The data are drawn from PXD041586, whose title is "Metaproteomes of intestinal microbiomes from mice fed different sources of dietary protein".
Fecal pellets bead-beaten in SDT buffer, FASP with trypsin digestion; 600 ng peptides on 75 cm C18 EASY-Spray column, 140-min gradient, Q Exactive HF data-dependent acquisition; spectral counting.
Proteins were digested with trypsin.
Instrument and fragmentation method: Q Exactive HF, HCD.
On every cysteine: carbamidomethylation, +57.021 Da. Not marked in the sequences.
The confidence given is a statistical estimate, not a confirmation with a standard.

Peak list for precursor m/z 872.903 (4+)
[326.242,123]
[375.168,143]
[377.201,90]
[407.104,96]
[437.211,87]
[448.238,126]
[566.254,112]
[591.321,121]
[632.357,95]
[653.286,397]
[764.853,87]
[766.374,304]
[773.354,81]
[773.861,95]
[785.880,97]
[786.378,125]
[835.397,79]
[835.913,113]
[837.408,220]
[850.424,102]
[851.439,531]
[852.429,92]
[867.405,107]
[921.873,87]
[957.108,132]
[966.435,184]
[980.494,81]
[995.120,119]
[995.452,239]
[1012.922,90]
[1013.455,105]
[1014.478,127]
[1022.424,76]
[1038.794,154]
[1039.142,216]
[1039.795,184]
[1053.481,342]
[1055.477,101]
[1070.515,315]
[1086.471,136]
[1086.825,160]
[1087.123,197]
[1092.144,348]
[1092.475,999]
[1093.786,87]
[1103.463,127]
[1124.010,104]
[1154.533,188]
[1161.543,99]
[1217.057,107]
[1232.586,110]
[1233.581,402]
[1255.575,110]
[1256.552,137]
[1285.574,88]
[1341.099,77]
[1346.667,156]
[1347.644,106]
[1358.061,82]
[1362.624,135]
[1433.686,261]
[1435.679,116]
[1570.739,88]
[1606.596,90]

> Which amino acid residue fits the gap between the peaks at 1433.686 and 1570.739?
The difference is 137.053, which corresponds to histidine (H), residue mass 137.059.

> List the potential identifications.
TLCMDAVQHWGNQYDVHSLYGYSMAIATEK
Chance of being right: 99%

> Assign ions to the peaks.
y3 at 377.201, y4 at 448.238, y6 at 632.357, y8 at 850.424, y10 at 1070.515, y11 at 1233.581, y12 at 1346.667, y13 at 1433.686, y14 at 1570.739, y14^2+ at 785.880, y15^2+ at 835.397, y20^2+ at 1124.010, y21^2+ at 1217.057, y22^2+ at 1285.574, y26^3+ at 995.120, y27^3+ at 1038.794, y28^3+ at 1092.144, b3 at 375.168, y10-NH3 at 1053.481, y23-NH3^2+ at 1341.099, int(CMD) at 407.104, y14^2+ 13C at 786.378, y26^3+ 13C at 995.452, y28^3+ 13C at 1092.475

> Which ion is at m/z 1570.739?
Peak m/z 1570.739 -> y14: the last 14 residues (HSLYGYSMAIATEK), charge 1+.

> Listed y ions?
y3, y4, y6, y8, y10, y11, y12, y13, y14, y15, y20, y21, y22, y26, y27 and y28.

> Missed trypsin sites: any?
No missed sites.